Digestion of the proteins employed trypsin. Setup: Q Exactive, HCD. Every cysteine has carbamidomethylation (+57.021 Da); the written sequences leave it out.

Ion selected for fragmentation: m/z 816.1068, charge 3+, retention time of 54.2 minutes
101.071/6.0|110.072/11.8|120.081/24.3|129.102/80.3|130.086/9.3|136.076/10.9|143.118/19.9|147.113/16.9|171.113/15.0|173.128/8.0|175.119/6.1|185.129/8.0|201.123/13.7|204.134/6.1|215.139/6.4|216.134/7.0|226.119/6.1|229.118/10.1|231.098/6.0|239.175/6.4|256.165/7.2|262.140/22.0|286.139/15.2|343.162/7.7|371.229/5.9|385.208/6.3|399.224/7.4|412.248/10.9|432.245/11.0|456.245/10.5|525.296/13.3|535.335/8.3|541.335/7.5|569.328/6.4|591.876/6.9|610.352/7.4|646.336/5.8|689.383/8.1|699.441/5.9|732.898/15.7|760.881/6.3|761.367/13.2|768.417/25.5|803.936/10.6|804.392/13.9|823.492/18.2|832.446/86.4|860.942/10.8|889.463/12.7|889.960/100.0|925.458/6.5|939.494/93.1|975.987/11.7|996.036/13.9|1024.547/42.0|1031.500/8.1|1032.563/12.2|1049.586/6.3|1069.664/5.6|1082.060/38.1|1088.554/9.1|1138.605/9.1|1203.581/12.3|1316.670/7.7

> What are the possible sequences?
GLLDGLVN[Deamidated]GAASSAGIPEPPRLQGR (confident)

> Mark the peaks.
Q immonium 101.071; a2+ 143.118; b2+ 171.113; y1+ 175.119; internal LD-CO 201.123; internal LD 229.118; internal LDG 286.139; internal VN[Deamidated]GA 343.162; a4+ 371.229; internal DGLV 385.208; b4+ 399.224; y7++ 412.248; b5+ 456.245; y9++ 525.296; a6+ 541.335; b6+ 569.328; y11++ 610.352; y13++ 689.383; y14++ 732.898; y15++ 768.417; y16++ 803.936; y7+ 823.492; y17++ 832.446; y18++ 889.960; y19++ 939.494; y20++ 996.036; y21++ 1024.547; y9-NH3+ 1032.563; y9+ 1049.586; y22++ 1082.060; y23++ 1138.605

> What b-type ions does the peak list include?
b2, b4, b5 and b6.

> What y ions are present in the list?
y1, y7, y9, y11, y13, y14, y15, y16, y17, y18, y19, y20, y21, y22 and y23.

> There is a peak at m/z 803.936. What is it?
The m/z 803.936 peak is y16++, meaning the last 16 residues (AASSAGIPEPPRLQGR), charge 2+.